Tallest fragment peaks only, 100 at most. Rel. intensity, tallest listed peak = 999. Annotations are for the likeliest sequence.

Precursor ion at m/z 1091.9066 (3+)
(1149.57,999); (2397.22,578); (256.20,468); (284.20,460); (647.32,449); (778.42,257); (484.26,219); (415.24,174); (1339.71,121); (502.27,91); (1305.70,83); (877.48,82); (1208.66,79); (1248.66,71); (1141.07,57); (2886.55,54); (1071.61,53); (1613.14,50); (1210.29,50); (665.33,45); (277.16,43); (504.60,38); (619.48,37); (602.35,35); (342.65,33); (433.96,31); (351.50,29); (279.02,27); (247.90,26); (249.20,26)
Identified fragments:
602.35,y5
1071.61,y10
1208.66,y11
1339.71,y12
1149.57,y21++
2397.22,y22
1248.66,y23++
284.20,b2
415.24,b3
502.27,b4
665.33,b5
778.42,b6
877.48,b7
1141.07,y21-NH3++
484.26,b4-H2O
647.32,b5-H2O
256.20,a2
277.16,int YL
Candidate: (cam)-LLMSYLVVPTTANFNNVMHGGELLNLLDK (tentative)
Neutral mass: 3272.698 Da

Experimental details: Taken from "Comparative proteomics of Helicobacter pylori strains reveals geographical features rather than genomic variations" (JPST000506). Conditions of this sample: organism: Helicobacter pylori. Peptides were generated by digestion with trypsin.